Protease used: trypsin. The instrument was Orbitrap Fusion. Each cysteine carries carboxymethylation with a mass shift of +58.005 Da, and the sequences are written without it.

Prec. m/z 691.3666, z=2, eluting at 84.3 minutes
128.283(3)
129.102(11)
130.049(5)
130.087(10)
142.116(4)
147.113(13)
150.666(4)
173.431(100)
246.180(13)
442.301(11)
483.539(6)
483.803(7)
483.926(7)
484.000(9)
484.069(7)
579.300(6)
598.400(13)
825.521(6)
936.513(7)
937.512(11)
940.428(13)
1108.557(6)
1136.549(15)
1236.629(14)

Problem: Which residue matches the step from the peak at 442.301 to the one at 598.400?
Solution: The spacing of 156.099 matches arginine (R), whose residue mass is 156.101.

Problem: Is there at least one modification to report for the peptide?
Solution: Yes, it bears cyclisation to pyroglutamate on the N-terminus.

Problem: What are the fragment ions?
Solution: 147.113 = y1 +K, 246.180 = y2 +V, 442.301 = y4 +PV, 598.400 = y5 +R, 825.521 = y7 +NI, 579.300 = y10^2 +CGN, 940.428 = b8, 1136.549 = b10 +PV, 129.102 = y1-H2O, 130.087 = y1-NH3, 1108.557 = a10

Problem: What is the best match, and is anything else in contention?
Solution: (-17.03)-QLCGNNIRPVVK, firm

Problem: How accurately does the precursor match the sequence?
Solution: Using the theoretical m/z of 691.3665, one obtains an error of +0.2 ppm.

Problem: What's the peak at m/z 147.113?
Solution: The annotation at m/z 147.113 is y1, which stands for the last residue (K), charge 1+.

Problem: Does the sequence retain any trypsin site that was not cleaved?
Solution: No.

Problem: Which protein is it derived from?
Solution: Myoferlin (Myof, Q69ZN7), residues 210 to 221.